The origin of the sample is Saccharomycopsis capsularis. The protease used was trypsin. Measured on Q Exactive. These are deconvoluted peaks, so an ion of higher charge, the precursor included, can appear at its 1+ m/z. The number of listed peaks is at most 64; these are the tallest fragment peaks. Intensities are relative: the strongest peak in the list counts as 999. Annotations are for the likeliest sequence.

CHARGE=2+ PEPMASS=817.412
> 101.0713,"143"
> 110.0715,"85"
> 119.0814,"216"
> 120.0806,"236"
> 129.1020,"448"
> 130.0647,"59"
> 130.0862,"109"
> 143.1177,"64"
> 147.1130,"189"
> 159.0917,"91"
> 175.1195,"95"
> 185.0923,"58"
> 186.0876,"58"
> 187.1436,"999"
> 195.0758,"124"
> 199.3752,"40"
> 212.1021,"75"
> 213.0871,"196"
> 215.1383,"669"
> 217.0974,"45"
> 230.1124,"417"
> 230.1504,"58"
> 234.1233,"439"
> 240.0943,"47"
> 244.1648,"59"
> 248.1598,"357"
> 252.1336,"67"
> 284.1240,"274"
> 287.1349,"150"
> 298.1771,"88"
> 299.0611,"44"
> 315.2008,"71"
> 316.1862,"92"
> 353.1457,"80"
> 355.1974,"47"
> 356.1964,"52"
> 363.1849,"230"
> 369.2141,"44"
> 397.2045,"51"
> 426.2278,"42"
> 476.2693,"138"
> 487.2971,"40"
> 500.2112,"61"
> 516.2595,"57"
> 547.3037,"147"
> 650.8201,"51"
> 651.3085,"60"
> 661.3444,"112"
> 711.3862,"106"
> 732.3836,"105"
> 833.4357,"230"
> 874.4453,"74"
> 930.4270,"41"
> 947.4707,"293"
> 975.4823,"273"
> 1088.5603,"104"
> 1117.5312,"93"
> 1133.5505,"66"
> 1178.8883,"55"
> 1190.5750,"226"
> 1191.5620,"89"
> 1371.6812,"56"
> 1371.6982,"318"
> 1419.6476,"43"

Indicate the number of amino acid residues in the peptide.
The peptide has 15 residues.

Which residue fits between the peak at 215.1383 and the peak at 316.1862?
The residue matching the gap of 101.0479 is threonine (T), residue mass 101.0477.

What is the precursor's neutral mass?
Using (m/z − 1.00728) × 2, the mass is 1632.809 Da.

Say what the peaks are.
101.0713: immonium Q
129.1020: y1-H2O
130.0862: y1-NH3
147.1130: y1
159.0917: immonium W
186.0876: internal QG
187.1436: a2
212.1021: internal TQ-H2O
215.1383: b2
230.1124: internal TQ
230.1504: y2-H2O
248.1598: y2
287.1349: internal TQG
298.1771: b3-H2O
316.1862: b3
363.1849: y3
426.2278: b4-H2O
476.2693: y4
547.3037: y5
650.8201: y12-H2O^2
651.3085: y12-NH3^2
661.3444: y6
732.3836: y7
833.4357: y8
947.4707: y9
1133.5505: y10
1190.5750: y11

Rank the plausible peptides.
TLTQGWNTANALDTK
Posterior probability: 0.99

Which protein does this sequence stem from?
Porin (DASC09_000680, A0AAV5QEX3, Saccharomycopsis crataegensis), residues 70 to 84.